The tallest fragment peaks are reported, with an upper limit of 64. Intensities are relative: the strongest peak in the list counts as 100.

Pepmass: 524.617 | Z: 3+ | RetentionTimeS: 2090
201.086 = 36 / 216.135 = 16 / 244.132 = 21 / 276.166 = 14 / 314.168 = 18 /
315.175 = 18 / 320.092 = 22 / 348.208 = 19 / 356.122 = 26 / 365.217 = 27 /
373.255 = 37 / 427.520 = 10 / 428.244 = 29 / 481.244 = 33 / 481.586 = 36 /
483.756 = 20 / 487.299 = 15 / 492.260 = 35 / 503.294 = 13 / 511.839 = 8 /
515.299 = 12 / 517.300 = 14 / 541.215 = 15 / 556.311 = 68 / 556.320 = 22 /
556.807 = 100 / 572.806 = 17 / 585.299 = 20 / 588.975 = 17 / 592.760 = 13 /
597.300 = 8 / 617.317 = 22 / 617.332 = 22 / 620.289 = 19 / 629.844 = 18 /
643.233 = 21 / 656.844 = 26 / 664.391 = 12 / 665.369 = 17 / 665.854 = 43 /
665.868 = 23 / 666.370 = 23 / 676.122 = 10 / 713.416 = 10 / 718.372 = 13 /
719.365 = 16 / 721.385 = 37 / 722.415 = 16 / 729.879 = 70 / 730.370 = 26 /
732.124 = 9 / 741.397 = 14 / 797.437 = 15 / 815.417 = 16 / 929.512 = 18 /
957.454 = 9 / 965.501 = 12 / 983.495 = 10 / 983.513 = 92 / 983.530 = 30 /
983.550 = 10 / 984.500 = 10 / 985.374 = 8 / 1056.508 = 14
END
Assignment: LEAFKPAPTDEVVR
Match probability: 0.99
Modifications: none; Elemental formula: C71H114N18O22; Calculated monoisotopic mass: 1570.8355 Da; Explained intensity: 35%; Backbone bonds with an ion: 9 of 13; Taxon: Candidatus Lokiarchaeum; Measured neutral mass: 1570.829 Da; Stretches of unproven order: P6-A7, D10-E11, V12-R14
Explained peaks: y3 (373.255) | y5 (617.332) | y6 (718.372) | y7 (815.417) | y9 (983.513) | y9^2 (492.260) | y10^2 (556.311) | y11^2 (629.844) | y12^2 (665.369) | y13^2 (729.879) | b3 (314.168) | y9-H2O (965.501) | y9-NH3^2 (483.756) | y12-NH3^2 (656.844) | y12^2 isotope (665.868) | y12^2 2nd isotope (666.370)

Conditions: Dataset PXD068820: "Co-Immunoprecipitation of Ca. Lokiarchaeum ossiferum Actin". The biological source of the sample is Candidatus Lokiarchaeum ossiferum. Recorded for this sample: material: formaldehyde-crosslinked cell lysate; treatment: anti-Lokiactin antibody pull-down; extract: immunoprecipitation, on-bead digest. Digestion: trypsin. The mass spectrometer was timsTOF HT.